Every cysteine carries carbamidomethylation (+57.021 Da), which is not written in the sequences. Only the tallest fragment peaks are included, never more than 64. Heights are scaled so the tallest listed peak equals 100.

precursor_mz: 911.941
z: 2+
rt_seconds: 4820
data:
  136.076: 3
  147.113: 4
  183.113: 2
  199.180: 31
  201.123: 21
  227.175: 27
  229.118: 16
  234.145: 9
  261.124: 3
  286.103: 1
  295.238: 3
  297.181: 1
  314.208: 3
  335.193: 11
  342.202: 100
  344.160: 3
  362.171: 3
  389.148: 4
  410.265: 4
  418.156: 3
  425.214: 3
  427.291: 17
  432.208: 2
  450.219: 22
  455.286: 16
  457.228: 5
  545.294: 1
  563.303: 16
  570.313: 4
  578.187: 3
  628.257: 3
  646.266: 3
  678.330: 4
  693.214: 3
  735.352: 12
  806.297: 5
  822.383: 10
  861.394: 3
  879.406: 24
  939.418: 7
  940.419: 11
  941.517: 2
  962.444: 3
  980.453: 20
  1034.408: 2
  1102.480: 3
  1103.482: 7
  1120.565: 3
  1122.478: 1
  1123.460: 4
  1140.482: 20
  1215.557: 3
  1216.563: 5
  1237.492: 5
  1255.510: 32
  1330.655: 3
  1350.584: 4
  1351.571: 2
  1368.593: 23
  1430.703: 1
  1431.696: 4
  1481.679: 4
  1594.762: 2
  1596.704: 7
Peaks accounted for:
147.113: y1
199.180: a2
201.123: int. LD-CO
227.175: b2
229.118: int. LD
234.145: y2
314.208: a3
335.193: y3
342.202: b3
389.148: int. LDC
427.291: a4
432.208: y4-H2O
450.219: y4
455.286: b4
457.228: int. DILD
545.294: y5-H2O
563.303: y5
628.257: y12++
678.330: y6
735.352: y7
822.383: y8
861.394: y9-H2O
879.406: y9
962.444: y10-H2O
980.453: y10
1122.478: y11-H2O
1123.460: y11-NH3
1140.482: y11
1237.492: y12-H2O
1255.510: y12
1350.584: y13-H2O
1351.571: y13-NH3
1368.593: y13
1481.679: y14
1596.704: y15
Plausible peptides:
* ILDILDCTGSGDIDTSK 0.99
Mods: only the fixed ones
Formula: C75H127N19O31S
Calculated mass: 1821.8666 Da
Neutral mass: 1821.867 Da
Stretches of unproven order: none

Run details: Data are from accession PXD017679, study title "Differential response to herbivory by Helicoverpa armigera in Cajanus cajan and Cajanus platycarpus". Organism(s): Cajanus cajan. Experimental condition: material: leaf. Proteolysis: trypsin. What were the spectra measured on? Q Exactive HF.